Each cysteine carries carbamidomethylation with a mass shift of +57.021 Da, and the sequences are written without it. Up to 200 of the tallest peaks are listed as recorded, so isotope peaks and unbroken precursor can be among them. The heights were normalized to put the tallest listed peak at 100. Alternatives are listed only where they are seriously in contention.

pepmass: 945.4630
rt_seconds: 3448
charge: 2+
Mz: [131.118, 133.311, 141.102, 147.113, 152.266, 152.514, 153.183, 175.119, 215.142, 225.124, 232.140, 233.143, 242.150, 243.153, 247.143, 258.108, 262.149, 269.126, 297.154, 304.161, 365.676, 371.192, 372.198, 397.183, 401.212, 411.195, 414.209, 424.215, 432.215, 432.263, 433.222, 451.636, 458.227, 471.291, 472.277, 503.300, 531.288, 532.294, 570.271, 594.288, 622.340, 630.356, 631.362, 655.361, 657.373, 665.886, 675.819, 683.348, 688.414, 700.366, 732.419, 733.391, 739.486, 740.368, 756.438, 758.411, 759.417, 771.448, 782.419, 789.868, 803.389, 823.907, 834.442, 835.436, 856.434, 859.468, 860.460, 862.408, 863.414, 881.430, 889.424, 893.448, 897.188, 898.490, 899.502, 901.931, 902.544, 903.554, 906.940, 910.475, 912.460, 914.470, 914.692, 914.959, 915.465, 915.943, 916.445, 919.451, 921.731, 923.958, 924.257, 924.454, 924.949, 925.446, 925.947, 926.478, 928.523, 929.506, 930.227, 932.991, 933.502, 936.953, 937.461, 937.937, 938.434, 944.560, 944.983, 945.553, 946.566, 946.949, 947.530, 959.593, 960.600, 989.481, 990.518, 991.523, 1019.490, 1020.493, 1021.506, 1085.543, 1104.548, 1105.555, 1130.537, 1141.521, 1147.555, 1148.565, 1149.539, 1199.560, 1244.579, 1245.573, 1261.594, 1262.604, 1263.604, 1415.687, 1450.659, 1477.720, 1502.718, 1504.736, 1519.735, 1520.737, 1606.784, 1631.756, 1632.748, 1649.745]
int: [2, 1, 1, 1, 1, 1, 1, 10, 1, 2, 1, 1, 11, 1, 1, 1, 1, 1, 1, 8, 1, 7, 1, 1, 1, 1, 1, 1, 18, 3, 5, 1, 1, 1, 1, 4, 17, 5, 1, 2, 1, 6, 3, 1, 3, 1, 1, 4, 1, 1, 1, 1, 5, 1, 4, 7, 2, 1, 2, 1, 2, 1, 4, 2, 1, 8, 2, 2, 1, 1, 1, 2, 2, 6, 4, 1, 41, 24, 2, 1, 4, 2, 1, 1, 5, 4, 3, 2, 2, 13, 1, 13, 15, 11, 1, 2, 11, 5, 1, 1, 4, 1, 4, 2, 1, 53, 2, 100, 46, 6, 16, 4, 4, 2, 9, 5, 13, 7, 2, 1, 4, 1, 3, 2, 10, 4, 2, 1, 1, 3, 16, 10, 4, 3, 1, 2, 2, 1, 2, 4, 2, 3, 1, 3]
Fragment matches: 175.119 y1 | 304.161 y2 | 432.215 y3 | 531.288 y4 | 630.356 y5 | 758.411 y6 | 859.468 y7 | 1019.490 y8 | 1147.555 y9 | 1261.594 y10 | 1519.735 y12 | 242.150 b2 | 371.192 b3 | 458.227 b4 | 414.209 y3-H2O | 1631.756 y13-NH3 | 225.124 b2-NH3 | 936.953 precursor-NH3++ | 243.153 b2 M+1 | 372.198 b3 M+1 | 433.222 y3 M+1 | 532.294 y4 M+1 | 631.362 y5 M+1 | 759.417 y6 M+1 | 1020.493 y8 M+1 | 1148.565 y9 M+1 | 1262.604 y10 M+1 | 1263.604 y10 M+2 | 1632.748 y13-NH3 M+1
What it could be:
1. IQESK[+43.0058]NQCTQVVQER: confident
Mods: carbamylation on K5; Formula: C75H128N26O29S; Bond coverage: 13 of 14; Protein: Desmoplakin (DSP, P15924); Residues: 1798-1812; Taxon: Homo sapiens; Neutral mass: 1888.911 Da; Residues the ladder does not order: I1-Q2

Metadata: The sample was taken from Homo sapiens. The sample: strain: LoVo. Digestion was done with trypsin. The method of fragmentation was HCD.